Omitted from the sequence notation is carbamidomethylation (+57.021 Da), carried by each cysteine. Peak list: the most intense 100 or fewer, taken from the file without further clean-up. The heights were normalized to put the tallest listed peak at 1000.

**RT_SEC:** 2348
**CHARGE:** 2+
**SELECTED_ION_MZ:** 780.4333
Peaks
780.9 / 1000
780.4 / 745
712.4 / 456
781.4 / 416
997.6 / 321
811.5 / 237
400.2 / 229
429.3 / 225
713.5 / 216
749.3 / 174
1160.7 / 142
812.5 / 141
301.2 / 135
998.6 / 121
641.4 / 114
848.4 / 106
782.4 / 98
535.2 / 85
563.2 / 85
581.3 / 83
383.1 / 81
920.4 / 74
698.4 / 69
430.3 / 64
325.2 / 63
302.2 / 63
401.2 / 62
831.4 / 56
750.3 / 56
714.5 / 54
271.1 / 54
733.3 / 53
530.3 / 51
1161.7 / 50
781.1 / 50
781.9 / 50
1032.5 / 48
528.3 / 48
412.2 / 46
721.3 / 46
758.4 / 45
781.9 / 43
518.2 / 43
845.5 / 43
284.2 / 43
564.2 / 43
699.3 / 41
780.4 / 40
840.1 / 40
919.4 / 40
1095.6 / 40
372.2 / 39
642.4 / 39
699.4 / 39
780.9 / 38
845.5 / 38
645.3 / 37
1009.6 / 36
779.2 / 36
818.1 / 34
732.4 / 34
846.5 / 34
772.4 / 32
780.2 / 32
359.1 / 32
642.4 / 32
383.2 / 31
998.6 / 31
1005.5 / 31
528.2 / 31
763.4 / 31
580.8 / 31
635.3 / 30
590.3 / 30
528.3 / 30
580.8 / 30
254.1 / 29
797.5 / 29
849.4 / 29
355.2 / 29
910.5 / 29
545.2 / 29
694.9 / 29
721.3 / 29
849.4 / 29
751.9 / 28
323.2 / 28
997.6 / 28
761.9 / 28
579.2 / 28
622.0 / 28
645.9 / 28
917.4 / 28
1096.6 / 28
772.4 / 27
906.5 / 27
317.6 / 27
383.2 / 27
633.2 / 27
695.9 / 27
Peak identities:
| m/z | ion |
|---|---|
| 301.2 | y(3) |
| 429.3 | y(4) |
| 528.3 | y(5) |
| 641.4 | y(6) |
| 712.4 | y(7) |
| 811.5 | y(8) |
| 997.6 | y(9) |
| 1160.7 | y(10) |
| 580.8 | y(10) 2+ |
| 645.3 | y(11) 2+ |
| 694.9 | y(12) 2+ |
| 751.9 | y(13) 2+ |
| 271.1 | b(3) |
| 400.2 | b(4) |
| 563.2 | b(5) |
| 749.3 | b(6) |
| 848.4 | b(7) |
| 919.4 | b(8) |
| 1032.5 | b(9) |
| 284.2 | y(3)-NH3 |
| 254.1 | b(3)-NH3 |
| 383.1 | b(4)-NH3 |
| 545.2 | b(5)-H2O |
| 732.4 | b(6)-NH3 |
| 831.4 | b(7)-NH3 |
| 372.2 | a(4) |
| 535.2 | a(5) |
| 721.3 | a(6) |
| 401.2 | b(4) M+1 |
| 430.3 | y(4) M+1 |
| 564.2 | b(5) M+1 |
| 642.4 | y(6) M+1 |
| 713.5 | y(7) M+1 |
| 750.3 | b(6) M+1 |
| 812.5 | y(8) M+1 |
| 849.4 | b(7) M+1 |
| 1161.7 | y(10) M+1 |
Peptide call: GNVEYWVAIVKPGK
Posterior probability: 0.99
Mods: none
Molecular formula: C74H114N18O19
Calculated monoisotopic mass: 1558.8508 Da
Precursor mass error: +0.8 ppm
Explained intensity: 45%
Bonds covered: 11 of 13

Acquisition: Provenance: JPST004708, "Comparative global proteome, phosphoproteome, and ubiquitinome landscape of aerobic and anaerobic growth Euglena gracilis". Organism: Euglena gracilis. Sample details: strain: NIES-48; material: cells; treatment: anaerobic (sealed, dark, no shaking, 2 days); medium: nitrogen-free modified Cramer-Myers medium pH 3.5; extract: K-epsilon-GG ubiquitin remnant peptide enrichment; method: timsTOF HT, 60 min gradient, DDA. The proteins had been digested by trypsin. Low-resolution MS/MS; allow 0.5 m/z on fragment masses.